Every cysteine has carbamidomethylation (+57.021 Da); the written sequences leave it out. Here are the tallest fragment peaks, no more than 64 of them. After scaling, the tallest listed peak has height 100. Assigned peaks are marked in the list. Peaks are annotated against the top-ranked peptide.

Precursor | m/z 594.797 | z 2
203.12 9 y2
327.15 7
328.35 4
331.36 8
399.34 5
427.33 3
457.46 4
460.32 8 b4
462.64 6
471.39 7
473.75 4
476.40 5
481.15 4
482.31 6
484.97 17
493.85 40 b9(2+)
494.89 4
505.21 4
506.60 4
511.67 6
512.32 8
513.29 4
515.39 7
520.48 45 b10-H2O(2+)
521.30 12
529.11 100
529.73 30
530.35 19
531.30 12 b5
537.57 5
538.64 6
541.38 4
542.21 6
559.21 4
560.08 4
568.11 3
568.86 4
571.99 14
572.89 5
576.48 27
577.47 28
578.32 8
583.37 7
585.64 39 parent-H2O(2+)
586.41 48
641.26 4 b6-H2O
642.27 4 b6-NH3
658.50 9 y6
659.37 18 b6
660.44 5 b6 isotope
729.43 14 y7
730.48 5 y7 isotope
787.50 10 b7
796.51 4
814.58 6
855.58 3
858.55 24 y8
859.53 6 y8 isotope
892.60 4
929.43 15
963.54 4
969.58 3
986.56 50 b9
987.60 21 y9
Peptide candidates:
#1 SNEEAQKAQAL | confident, 99%
Modifications: none
Chemical formula: C48H81N15O20
Monoisotopic mass: 1187.5782 Da
Backbone bonds with an ion: 7 of 10
Protein match: Peptidyl-prolyl cis-trans isomerase FKBP4 (FKBP4, Q02790)
Residues: 307-317
Protein's organism: Homo sapiens
Residues the ladder does not order: S1-N2, A8-Q9, A10-L11

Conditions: In terms of species, the sample is from Homo sapiens. Digestion: chymotrypsin. Mass spectrometer used: LTQ Orbitrap Velos. Low-resolution MS/MS; allow 0.5 m/z on fragment masses.